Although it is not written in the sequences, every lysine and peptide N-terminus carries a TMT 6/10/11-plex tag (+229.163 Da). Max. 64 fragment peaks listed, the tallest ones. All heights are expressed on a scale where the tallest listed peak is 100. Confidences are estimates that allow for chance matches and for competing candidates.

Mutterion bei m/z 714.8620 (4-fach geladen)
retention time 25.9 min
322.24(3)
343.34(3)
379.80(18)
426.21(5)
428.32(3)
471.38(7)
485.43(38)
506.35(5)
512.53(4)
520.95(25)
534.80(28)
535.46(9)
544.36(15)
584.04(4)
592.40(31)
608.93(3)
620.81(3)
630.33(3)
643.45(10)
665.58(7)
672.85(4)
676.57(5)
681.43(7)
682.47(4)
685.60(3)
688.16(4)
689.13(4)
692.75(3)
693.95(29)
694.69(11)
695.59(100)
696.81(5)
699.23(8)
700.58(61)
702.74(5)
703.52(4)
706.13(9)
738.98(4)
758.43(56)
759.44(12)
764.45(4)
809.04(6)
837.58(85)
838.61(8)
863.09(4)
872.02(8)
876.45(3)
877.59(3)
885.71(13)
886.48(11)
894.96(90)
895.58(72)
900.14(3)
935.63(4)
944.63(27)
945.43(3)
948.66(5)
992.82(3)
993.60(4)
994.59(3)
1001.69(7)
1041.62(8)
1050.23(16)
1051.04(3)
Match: LYHDPNVN[Deamidated]GGTELEPVEGNPYRR
Est. probability: 98%
Modifications: deamidation on N8
Elemental formula: C122[13C]4H191N34[15N]O41
Theoretical neutral mass: 2855.4041 Da
Error: +5.2 ppm
Bond coverage: 12 of 22
From protein: Nuclear pore complex protein Nup107 (NUP107, P57740)
Residues: 383-405
Organism: Homo sapiens
Neutral mass: 2855.419 Da
Residues whose order the peaks leave open: T11-E12, L13-E14, P15-R23
Interpreted peaks: 544.36 is y9++, 665.58 is y11++ +LE, 520.95 is y13+++ +TE, 809.04 is y14++ +G, 837.58 is y15++ +G, 894.96 is y16++ +N[Deamidated], 944.63 is y17++ +V, 1001.69 is y18++ +N, 1050.23 is y19++ +P, 343.34 is b1 +L, 506.35 is b2 +Y, 643.45 is b3 +H, 758.43 is b4 +D, 379.80 is b4++, 485.43 is b6++ +PN, 534.80 is b7++ +V, 592.40 is b8++ +N[Deamidated], 764.45 is b12++, 885.71 is b14++ +LE, 759.44 is b4 M+1

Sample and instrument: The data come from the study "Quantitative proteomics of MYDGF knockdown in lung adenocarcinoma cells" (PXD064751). Source organism: Homo sapiens. The protease here was trypsin. The measurements used Orbitrap Fusion Lumos as the mass spectrometer and CID for fragmentation. Low-resolution MS/MS; allow 0.5 m/z on fragment masses.